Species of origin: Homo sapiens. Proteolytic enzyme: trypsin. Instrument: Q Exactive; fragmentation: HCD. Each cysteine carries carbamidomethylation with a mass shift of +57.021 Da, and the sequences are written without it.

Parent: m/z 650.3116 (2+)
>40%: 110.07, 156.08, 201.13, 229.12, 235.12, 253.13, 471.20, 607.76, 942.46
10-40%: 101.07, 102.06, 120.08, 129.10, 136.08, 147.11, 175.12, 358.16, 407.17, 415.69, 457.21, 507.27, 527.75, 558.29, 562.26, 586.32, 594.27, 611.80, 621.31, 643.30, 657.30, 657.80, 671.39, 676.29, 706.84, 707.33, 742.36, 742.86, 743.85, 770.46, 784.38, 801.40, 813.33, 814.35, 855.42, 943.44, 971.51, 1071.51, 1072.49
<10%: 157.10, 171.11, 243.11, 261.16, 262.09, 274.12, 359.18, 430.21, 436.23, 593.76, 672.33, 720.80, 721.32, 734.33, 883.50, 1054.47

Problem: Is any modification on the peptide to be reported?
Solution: Negative.

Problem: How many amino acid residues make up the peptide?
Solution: 11 residues long.

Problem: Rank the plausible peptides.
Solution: {"DLESAYNAFNR": "99%"}

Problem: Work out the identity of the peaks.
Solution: 102.06 is imm. E | 120.08 is imm. F | 136.08 is imm. Y | 175.12 is y1 | 201.13 is a2 | 229.12 is b2 | 358.16 is b3 | 436.23 is y3 | 507.27 is y4 | 621.31 is y5 | 784.38 is y6 | 855.42 is y7 | 942.46 is y8 | 1054.47 is y9-NH3 | 1071.51 is y9

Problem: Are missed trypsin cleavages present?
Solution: No missed cleavages.

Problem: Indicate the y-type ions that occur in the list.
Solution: y1, y3, y4, y5, y6, y7, y8 and y9.

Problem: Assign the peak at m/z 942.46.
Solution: m/z 942.46 is y8: the last 8 residues (SAYNAFNR), charge 1+.

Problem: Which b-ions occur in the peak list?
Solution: b2 and b3.